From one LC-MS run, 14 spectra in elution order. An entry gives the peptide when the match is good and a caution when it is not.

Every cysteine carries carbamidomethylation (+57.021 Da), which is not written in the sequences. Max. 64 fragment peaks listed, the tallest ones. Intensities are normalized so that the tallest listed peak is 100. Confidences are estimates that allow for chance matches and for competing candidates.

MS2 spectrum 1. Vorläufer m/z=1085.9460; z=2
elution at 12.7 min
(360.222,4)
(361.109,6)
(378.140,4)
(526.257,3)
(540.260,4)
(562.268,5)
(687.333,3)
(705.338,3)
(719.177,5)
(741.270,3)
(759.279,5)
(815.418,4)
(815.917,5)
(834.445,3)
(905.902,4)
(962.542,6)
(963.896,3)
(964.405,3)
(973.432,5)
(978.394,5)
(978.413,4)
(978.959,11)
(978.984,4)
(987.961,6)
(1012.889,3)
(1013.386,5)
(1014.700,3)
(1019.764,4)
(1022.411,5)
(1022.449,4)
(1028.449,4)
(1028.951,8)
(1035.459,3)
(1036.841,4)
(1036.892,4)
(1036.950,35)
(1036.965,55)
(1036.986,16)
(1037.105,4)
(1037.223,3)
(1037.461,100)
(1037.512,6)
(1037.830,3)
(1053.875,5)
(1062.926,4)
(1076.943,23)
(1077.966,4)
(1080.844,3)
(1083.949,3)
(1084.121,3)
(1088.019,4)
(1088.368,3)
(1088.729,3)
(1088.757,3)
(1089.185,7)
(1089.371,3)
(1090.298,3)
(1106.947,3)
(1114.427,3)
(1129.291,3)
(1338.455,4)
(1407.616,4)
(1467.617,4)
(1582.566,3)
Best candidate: S[Phospho]EEEQSSSS[Phospho]VKKDETNVK
Match probability: 30%
Could also be: SEEEQSS[Phospho]SS[Phospho]VKKDETNVK, 10%; S[Phospho]EEEQSSS[Phospho]SVKKDETNVK, 10%; SEEEQS[Phospho]SSS[Phospho]VKKDETNVK, 10%; something else, 40%
The doubt is over which residue is modified.
Fragment matches (best match):
  1036.950 parent-H3PO4++
  1076.943 parent-H2O++
  759.279 b7-H3PO4
  1013.386 b17++ isotope
  360.222 y3
  1338.455 b11
  815.418 y7-H2O
  964.405 b17-H3PO4++ isotope
  1012.889 b17++
  687.333 y6-H2O
  705.338 y6
  963.896 b17-H3PO4++

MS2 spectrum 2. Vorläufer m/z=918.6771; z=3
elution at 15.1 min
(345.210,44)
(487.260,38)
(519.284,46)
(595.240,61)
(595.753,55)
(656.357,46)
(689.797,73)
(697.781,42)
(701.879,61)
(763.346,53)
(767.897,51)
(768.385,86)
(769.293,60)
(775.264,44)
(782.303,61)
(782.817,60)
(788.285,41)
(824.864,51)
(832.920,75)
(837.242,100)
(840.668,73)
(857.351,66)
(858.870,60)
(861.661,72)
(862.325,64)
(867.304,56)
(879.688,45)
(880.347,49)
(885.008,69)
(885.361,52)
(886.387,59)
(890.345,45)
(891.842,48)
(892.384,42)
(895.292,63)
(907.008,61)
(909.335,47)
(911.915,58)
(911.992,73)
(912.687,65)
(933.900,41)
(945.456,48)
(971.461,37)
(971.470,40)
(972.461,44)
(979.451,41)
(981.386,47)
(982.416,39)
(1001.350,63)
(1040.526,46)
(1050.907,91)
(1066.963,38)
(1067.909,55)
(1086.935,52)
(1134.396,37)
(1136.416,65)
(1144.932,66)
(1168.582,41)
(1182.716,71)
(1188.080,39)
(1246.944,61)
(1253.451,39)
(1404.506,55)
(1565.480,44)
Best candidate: NGSLDS[Phospho]PGKQDT[Phospho]EEDEEEDEKDK
Match probability: 75%
Could also be: NGS[Phospho]LDSPGKQDT[Phospho]EEDEEEDEKDK, 10%; something else, 15%
The doubt is over which residue is modified.
Fragment matches (best match):
  1050.907 y17++
  861.661 y21+++
  912.687 parent-H2O+++
  1246.944 b21++
  867.304 b15++
  763.346 y6
  519.284 y4
  892.384 y7
  697.781 y11++
  788.285 y12++
  1134.396 y18++

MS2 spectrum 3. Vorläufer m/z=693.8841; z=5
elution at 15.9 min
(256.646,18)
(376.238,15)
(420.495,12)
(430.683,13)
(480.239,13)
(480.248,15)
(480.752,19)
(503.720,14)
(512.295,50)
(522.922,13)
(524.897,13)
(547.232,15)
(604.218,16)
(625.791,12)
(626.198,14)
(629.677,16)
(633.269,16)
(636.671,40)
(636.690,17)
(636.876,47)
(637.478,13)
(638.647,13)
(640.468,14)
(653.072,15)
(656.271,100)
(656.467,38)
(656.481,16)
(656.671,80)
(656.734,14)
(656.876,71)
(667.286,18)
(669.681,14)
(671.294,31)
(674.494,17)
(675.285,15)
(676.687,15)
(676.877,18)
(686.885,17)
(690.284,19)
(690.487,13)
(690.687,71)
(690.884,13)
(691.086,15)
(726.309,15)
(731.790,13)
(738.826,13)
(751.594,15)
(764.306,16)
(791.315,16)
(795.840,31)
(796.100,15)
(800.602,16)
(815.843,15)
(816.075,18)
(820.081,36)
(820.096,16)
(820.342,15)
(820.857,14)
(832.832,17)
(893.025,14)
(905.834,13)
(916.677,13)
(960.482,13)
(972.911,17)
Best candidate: ST[Phospho]PEDHRNSSTETDQQPHS[Phospho]PDSSSSVHSIR
Match probability: 15%
Could also be: S[Phospho]TPEDHRNSSTETDQQPHS[Phospho]PDSSSSVHSIR, 10%; STPEDHRNS[Phospho]STETDQQPHS[Phospho]PDSSSSVHSIR, 5%; something else, 70%
The doubt is over which residue is modified.
Fragment matches (best match):
  512.295 y4
  690.284 parent-H2O^5
  256.646 y4++
  480.248 y9++
  547.232 b10-H3PO4++
  503.720 b9-H3PO4++
  690.487 parent-NH3^5
  524.897 y14+++

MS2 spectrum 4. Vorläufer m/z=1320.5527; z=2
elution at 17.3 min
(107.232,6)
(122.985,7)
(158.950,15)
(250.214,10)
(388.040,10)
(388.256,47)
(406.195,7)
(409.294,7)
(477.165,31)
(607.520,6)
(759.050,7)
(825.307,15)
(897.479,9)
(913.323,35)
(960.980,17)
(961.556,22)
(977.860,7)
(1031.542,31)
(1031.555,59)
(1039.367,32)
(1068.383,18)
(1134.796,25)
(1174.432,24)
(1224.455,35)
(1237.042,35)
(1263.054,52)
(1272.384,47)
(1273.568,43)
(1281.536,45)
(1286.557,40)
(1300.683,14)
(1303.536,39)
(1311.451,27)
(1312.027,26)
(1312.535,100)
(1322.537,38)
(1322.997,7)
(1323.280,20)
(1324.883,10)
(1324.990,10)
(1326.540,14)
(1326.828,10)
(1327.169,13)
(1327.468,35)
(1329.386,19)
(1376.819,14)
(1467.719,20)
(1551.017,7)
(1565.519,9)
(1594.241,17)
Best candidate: M[Oxidation]AEESSSSSSSSS[Phospho]PTAATSQQQQLK
Match probability: 30%
Could also be: M[Oxidation]AEESSSSSSSS[Phospho]SPTAATSQQQQLK, 5%; M[Oxidation]AEESSSSSS[Phospho]SSSPTAATSQQQQLK, 5%; M[Oxidation]AEESSSSSSS[Phospho]SSPTAATSQQQQLK, 5%; something else, 55%
The doubt is over which residue is modified.
Fragment matches (best match):
  388.256 y3
  1031.542 y9
  477.165 b4
  1312.027 parent-NH3++
  1068.383 b11-H2O
  825.307 b8
  1300.683 y12

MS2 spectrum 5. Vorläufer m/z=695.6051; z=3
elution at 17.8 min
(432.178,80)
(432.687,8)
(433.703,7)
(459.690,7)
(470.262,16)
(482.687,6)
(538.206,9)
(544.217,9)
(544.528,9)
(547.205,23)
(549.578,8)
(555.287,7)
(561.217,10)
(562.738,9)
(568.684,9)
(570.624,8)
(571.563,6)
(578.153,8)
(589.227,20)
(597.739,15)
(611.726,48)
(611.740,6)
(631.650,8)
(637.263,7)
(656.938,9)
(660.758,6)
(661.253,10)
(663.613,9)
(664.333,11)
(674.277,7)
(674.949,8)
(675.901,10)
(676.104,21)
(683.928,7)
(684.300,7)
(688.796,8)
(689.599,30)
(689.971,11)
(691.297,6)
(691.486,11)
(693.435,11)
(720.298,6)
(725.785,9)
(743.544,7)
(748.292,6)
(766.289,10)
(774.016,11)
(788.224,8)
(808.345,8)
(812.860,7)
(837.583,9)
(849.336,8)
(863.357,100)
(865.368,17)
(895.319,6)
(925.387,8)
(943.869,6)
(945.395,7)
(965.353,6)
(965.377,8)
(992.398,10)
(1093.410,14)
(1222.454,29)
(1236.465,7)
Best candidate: T[Phospho]PSPKEEDEEPES[Phospho]PPEK
Match probability: 50%
Could also be: TPS[Phospho]PKEEDEEPES[Phospho]PPEK, 45%
The doubt is over which residue is modified.
Fragment matches (best match):
  863.357 y7
  432.178 y7++
  611.726 b10++
  689.599 parent-H2O+++
  1222.454 b10
  547.205 b9++
  470.262 y4
  1093.410 b9
  561.217 y9++
  992.398 y8
  562.738 b10-H3PO4++
  538.206 b9-H2O++
  849.336 b7
  433.703 b8-H3PO4++
  1236.465 y10
  637.263 y5
  482.687 b8++
  748.292 y6-H2O
  720.298 b6

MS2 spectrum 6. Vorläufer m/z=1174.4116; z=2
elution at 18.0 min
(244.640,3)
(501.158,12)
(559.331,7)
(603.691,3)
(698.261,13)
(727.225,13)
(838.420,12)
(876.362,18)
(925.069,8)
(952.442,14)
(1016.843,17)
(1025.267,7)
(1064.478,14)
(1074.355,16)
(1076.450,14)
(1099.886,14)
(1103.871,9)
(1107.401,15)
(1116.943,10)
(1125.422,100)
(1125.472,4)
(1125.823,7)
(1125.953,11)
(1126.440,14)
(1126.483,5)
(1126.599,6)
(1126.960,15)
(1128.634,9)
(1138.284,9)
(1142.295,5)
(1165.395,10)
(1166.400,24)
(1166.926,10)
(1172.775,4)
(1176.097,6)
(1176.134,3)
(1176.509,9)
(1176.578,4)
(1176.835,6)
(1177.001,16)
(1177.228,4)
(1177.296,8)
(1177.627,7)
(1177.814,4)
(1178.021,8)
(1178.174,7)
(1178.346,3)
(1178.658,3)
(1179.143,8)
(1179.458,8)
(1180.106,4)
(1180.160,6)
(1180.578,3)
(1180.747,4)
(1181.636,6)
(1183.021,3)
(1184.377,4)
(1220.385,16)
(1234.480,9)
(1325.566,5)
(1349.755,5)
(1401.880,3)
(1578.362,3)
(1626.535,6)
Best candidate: SLDS[Phospho]DES[Phospho]EDEEDDYQQKR
Match probability: 60%
Could also be: S[Phospho]LDSDES[Phospho]EDEEDDYQQKR, 15%; S[Phospho]LDS[Phospho]DESEDEEDDYQQKR, 15%
The doubt is over which residue is modified.
Fragment matches (best match):
  1125.422 parent-H3PO4++
  1016.843 y15++
  1074.355 y16++
  952.442 y7
  1064.478 y8-NH3
  727.225 b6
  1165.395 parent-H2O++
  1138.284 b9
  559.331 y4
  1325.566 y10

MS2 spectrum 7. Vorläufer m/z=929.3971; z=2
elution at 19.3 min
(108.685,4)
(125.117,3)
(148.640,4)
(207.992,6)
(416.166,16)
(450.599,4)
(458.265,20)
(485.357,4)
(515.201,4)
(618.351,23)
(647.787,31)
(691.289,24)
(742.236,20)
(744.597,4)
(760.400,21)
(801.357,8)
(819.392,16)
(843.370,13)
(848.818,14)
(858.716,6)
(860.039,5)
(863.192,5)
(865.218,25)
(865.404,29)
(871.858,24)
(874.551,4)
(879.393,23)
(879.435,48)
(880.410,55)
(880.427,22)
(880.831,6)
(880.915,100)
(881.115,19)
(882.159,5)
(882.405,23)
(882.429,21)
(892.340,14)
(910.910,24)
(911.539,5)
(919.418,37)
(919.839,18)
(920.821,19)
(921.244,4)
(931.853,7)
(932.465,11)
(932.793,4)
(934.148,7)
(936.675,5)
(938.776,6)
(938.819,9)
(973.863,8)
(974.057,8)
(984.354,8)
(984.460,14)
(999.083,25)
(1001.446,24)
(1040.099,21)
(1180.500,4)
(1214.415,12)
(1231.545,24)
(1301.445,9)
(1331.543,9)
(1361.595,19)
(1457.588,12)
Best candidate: RSLTVSDDAES[Phospho]SEPER
Match probability: 55%
Could also be: RSLTVSDDAESS[Phospho]EPER, 30%; something else, 15%
The doubt is over which residue is modified.
Fragment matches (best match):
  880.915 parent-H3PO4++ isotope
  880.410 parent-H3PO4++
  458.265 b4
  1457.588 b13
  1214.415 y10
  1301.445 y11
  984.354 y8

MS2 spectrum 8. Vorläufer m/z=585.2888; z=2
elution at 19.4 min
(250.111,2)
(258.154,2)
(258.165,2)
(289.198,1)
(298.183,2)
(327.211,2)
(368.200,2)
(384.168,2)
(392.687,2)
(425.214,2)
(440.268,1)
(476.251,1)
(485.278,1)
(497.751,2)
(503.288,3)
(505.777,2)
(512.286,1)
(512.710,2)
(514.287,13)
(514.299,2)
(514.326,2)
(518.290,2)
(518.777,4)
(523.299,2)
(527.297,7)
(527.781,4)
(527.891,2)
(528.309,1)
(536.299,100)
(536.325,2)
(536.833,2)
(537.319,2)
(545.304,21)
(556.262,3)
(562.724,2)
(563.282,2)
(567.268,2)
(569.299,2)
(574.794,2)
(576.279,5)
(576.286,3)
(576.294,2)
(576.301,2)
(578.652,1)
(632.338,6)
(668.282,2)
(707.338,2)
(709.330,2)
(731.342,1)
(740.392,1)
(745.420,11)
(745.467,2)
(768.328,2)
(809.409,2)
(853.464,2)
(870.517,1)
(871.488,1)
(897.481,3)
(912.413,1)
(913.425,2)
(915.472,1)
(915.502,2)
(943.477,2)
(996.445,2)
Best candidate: RTS[Phospho]IETNIR
Match probability: 98%
Matched intensity: 52%
Residues the ladder does not order: R1-T2, N7-R9
Fragment matches:
  536.299 parent-H3PO4++
  745.420 y6
  632.338 y5
  576.279 parent-H2O++
  897.481 b8-H3PO4
  503.288 y4
  569.299 b5-H3PO4
  996.445 y8-NH3
  258.154 b2
  768.328 b6
  915.502 y8-H3PO4
  912.413 y7
  440.268 b4-H3PO4
  485.278 y4-H2O

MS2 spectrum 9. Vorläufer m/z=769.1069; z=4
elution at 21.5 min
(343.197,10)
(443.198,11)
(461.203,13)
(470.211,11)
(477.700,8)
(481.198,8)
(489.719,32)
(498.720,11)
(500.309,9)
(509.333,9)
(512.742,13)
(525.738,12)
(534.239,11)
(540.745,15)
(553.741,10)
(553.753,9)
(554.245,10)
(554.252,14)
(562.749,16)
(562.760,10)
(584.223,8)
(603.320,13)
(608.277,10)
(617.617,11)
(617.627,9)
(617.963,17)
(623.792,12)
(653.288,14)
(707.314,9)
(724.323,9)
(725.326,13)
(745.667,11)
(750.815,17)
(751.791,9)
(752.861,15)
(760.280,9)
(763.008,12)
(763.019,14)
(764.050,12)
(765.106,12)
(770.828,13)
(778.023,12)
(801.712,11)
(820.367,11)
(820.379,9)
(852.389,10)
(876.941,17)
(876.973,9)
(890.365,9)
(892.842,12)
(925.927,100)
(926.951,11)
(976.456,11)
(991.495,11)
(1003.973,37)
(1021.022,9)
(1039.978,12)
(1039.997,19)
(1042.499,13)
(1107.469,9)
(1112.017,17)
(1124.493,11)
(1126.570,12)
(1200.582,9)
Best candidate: EHASIDAQSGAGVPNPSTSAS[Phospho]PKKS[Phospho]PPPAK
Match probability: 60%
Could also be: EHASIDAQSGAGVPNPSTS[Phospho]ASPKKS[Phospho]PPPAK, 5%; EHASIDAQSGAGVPNPSTS[Phospho]AS[Phospho]PKKSPPPAK, 5%; something else, 30%
The doubt is over which residue is modified.
Fragment matches (best match):
  925.927 y17++
  1003.973 y19++
  489.719 b10-H2O++
  876.941 y17-H3PO4++
  562.749 b12++
  653.288 b6
  461.203 b9-H2O++
  1126.570 y23-H3PO4++
  498.720 b10++
  617.617 y17+++
  1124.493 b12
  470.211 b9++
  534.239 b11++
  852.389 b8
  554.245 b12-NH3++
  553.741 b12-H2O++
  724.323 b7
  820.379 y15++
  1107.469 b12-NH3

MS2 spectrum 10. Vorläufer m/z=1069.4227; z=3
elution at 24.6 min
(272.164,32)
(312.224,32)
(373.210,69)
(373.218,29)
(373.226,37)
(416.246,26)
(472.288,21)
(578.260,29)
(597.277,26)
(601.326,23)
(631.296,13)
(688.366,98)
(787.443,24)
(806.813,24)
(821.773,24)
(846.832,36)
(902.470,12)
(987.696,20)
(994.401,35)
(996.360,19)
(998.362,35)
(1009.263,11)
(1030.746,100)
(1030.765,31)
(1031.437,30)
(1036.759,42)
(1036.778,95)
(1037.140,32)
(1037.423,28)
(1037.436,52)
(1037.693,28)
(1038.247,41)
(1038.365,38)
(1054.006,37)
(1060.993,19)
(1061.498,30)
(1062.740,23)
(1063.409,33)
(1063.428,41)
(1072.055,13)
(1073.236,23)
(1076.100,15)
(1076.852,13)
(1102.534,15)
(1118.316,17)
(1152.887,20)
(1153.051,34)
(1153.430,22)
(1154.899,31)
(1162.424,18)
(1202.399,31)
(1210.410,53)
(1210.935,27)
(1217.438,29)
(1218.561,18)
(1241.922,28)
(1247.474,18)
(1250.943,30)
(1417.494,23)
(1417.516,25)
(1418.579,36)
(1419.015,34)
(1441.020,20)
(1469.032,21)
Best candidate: unknown

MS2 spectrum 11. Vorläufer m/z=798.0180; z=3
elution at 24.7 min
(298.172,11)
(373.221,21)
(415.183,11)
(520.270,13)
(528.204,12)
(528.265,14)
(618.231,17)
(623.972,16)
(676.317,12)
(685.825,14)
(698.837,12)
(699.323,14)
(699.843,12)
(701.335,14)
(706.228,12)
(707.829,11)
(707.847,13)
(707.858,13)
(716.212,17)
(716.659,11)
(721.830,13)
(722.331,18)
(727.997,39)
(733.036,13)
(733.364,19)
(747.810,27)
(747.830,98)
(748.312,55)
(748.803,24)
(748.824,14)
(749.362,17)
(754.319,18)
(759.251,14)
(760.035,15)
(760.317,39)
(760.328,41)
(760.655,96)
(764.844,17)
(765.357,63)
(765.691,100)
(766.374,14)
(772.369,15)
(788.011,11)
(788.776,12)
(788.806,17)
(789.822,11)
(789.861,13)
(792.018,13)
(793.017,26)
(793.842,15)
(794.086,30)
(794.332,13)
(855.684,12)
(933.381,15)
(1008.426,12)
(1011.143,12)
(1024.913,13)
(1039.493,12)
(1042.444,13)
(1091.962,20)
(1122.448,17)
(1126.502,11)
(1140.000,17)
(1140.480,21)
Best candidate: IPSTENSSQEIS[Phospho]VEERT[Phospho]PTK
Match probability: 25%
Could also be: IPSTENS[Phospho]SQEISVEERT[Phospho]PTK, 15%; IPSTENSS[Phospho]QEISVEERT[Phospho]PTK, 15%; IPSTENSSQEIS[Phospho]VEERTPT[Phospho]K, 5%; something else, 40%
The doubt is over which residue is modified.
Fragment matches (best match):
  765.691 parent-H3PO4+++ isotope
  760.655 y19+++ isotope
  765.357 parent-H3PO4+++
  760.317 y19+++
  1140.000 y19++
  528.265 b5
  794.332 y6-NH3
  1042.444 y18-H3PO4++
  792.018 parent-H2O+++
  1039.493 y8
  298.172 b3

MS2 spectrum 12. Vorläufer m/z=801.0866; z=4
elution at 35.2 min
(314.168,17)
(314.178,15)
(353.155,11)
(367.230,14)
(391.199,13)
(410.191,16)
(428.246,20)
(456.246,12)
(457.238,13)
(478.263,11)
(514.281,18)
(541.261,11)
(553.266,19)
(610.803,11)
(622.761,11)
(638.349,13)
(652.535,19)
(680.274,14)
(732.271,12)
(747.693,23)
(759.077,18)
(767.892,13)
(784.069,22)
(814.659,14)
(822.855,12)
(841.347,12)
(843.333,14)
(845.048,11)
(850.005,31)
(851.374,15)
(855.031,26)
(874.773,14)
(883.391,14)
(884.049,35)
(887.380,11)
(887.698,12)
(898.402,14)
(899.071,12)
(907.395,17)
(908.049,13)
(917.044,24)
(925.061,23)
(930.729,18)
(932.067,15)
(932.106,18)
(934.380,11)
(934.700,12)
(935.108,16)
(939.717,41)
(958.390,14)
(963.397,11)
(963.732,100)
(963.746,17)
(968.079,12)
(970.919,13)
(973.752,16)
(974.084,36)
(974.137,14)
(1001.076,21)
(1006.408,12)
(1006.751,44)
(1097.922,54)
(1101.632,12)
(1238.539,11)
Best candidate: ALEAAS[Phospho]LSQHPPSLCIS[Phospho]DSEEEEEERK
Match probability: 15%
Could also be: ALEAAS[Phospho]LSQHPPS[Phospho]LCISDSEEEEEERK, 10%; ALEAASLS[Phospho]QHPPSLCIS[Phospho]DSEEEEEERK, 5%; ALEAASLSQHPPS[Phospho]LCIS[Phospho]DSEEEEEERK, 5%; something else, 65%
The doubt is over which residue is modified.
Fragment matches (best match):
  939.717 y23+++
  314.168 b3
  410.191 y6++
  638.349 b7-H3PO4
  1006.408 y25+++
  456.246 b5
  963.397 y24+++

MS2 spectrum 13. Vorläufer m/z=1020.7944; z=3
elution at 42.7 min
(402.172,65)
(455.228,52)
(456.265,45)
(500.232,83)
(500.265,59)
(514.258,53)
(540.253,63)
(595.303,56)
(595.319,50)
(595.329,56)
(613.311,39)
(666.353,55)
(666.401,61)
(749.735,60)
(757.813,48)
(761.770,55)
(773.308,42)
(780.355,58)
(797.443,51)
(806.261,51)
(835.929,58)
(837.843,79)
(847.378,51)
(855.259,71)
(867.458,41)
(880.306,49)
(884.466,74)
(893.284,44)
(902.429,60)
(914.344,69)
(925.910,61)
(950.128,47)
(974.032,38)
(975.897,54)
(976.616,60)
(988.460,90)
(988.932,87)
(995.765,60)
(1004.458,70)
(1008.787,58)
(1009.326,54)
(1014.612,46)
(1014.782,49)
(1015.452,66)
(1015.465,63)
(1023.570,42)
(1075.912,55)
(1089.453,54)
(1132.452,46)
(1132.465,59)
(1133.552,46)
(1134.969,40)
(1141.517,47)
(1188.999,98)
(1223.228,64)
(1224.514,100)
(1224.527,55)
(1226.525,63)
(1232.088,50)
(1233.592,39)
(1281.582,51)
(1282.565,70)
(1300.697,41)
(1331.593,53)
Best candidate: EVGDVIALSDITSSGAADRSQEPS[Phospho]PVGS[Phospho]R
Match probability: 50%
Could also be: EVGDVIALSDITSSGAADRS[Phospho]QEPS[Phospho]PVGSR, 20%; EVGDVIALSDITS[Phospho]SGAADRSQEPS[Phospho]PVGSR, 5%; something else, 25%
The doubt is over which residue is modified.
Fragment matches (best match):
  1188.999 y22++
  500.232 b5
  884.466 b9
  925.910 y18-H3PO4++
  1132.465 y21++
  595.303 b6-H2O
  666.353 b7-H2O
  1224.527 y23++
  1331.593 b26++
  797.443 b8
  1281.582 y25-H3PO4++
  1232.088 y24-H3PO4++
  1014.782 parent-H2O+++
  1141.517 b23-NH3++
  773.308 y13++
  613.311 b6

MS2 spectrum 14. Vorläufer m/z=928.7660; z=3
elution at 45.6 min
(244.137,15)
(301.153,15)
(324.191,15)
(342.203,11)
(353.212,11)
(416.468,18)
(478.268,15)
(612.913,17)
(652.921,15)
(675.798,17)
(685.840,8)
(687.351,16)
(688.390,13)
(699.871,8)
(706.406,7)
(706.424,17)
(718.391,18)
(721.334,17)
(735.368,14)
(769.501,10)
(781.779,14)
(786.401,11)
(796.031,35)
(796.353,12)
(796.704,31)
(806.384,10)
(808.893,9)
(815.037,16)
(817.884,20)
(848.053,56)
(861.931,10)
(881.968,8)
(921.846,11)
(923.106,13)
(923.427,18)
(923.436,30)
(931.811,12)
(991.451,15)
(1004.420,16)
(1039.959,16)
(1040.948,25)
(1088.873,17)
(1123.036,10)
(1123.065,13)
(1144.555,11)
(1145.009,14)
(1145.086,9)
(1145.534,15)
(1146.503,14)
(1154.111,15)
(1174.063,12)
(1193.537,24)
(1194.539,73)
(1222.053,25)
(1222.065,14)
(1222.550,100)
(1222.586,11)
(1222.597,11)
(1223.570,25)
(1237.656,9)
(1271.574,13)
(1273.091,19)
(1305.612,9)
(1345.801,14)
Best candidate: ELVGPPLAETVFT[Phospho]PKTS[Phospho]PENVQDR
Match probability: 55%
Could also be: ELVGPPLAETVFTPKT[Phospho]S[Phospho]PENVQDR, 15%; ELVGPPLAETVFT[Phospho]PKT[Phospho]SPENVQDR, 10%; ELVGPPLAET[Phospho]VFTPKTS[Phospho]PENVQDR, 5%; something else, 15%
The doubt is over which residue is modified.
Fragment matches (best match):
  848.053 y22+++
  923.436 parent-NH3+++ isotope
  1222.053 y21++
  1193.537 y20++
  675.798 y11++
  815.037 y21+++
  1039.959 y17++
  1004.420 y16++
  324.191 b3-H2O
  478.268 b5-H2O
  1145.009 y19++
  1271.574 y22++
  688.390 b7-H2O
  923.106 parent-NH3+++
  1222.597 y22-H3PO4++
  1144.555 y20-H3PO4++
  342.203 b3
  1305.612 b23++
  706.406 b7

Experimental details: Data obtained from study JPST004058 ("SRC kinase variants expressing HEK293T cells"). The sample is from Homo sapiens. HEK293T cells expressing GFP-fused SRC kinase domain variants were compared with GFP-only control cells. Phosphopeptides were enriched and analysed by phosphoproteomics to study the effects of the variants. The sample: strain: HEK293T; material: cell lysate; extract: TiO2 phosphopeptide enrichment; genotype: GFP only (control). For digestion, trypsin was used.